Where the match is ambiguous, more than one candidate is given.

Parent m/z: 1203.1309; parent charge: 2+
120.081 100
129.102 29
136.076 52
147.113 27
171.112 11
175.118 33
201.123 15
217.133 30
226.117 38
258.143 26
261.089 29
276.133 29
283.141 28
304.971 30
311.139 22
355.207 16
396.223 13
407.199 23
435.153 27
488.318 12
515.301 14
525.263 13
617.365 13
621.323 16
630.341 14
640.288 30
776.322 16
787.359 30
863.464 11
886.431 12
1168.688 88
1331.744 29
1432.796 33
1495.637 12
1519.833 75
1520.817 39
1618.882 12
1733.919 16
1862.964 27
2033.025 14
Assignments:
175.118	y1 +R
488.318	y4 +LLS
617.365	y5 +E
1168.688	y10
1331.744	y11 +Y
1432.796	y12 +T
1519.833	y13 +S
1618.882	y14 +V
1733.919	y15 +D
1862.964	y16 +E
787.359	b7
886.431	b8 +V
217.133	a2
171.112	internal GL
201.123	internal LS
226.117	internal PQ
283.141	internal PQG
396.223	internal PQGL
525.263	internal PQGLE
640.288	internal PQGLED
120.081	F immonium
136.076	Y immonium
Top candidate: FPQGLEDVSTYPVLIEELLSR
Match confidence: 0.98
Modified residues: none | Calculated mass: 2404.2526 Da | Error: -2.2 ppm | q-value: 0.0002 | Protein: Dipeptidase 3 (Dpep3, Q9DA79) | Protein's organism: Mus musculus | Precursor neutral mass: 2404.247 Da | Order taken from the database: F1-L5, P12-E16, L18-S20

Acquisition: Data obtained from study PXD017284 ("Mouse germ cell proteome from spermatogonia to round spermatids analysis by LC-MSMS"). Species of origin: Mus musculus. The sample: material: male germ cells; fraction: fraction 4. Enzyme used for proteolysis: trypsin. Recorded with HCD fragmentation (instrument: Q Exactive HF).